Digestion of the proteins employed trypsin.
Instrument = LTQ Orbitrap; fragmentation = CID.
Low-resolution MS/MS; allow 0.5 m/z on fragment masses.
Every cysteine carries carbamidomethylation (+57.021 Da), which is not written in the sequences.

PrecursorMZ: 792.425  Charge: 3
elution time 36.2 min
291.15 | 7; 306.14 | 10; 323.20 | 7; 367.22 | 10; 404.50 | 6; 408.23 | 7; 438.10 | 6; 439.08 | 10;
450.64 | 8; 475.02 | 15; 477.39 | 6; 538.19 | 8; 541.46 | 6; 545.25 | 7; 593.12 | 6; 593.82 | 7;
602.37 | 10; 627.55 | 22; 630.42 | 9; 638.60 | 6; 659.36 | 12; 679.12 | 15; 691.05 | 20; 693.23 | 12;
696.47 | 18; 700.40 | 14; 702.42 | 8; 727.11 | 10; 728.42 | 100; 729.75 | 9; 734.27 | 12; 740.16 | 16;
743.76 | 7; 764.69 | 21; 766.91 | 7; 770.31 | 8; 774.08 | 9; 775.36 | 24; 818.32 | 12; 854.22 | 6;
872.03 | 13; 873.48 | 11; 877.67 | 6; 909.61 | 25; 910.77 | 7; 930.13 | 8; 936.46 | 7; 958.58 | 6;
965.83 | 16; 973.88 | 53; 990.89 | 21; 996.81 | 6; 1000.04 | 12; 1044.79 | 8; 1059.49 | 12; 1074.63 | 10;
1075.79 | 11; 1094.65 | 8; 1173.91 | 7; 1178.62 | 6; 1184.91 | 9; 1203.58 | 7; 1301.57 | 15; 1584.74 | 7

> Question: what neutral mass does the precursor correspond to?
First m/z − 1.00728, then × 3: 2374.253 Da.

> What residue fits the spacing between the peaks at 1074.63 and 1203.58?
Here the gap is 128.95, a match for glutamate (E) with its residue mass of 129.04.

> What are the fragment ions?
m/z 291.15: y(3)
m/z 475.02: y(5)
m/z 702.42: y(7)
m/z 1074.63: y(11)
m/z 1203.58: y(12)
m/z 602.37: y(12) 2+
m/z 477.39: y(14) 3+
m/z 909.61: y(18) 2+
m/z 973.88: y(19) 2+
m/z 1044.79: y(21) 2+
m/z 1059.49: b(11)
m/z 1301.57: b(13)
m/z 1000.04: y(20)-H2O 2+
m/z 770.31: b(8)-H2O
m/z 659.36: y(13) 2+ or a(7)

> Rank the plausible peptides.
SAEAAKETTGLIEGSIDKVAIGSK (firm, 99%)

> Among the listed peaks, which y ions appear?
y3, y5, y7, y11, y12, y14, y18, y19 and y21.

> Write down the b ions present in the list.
b11 and b13.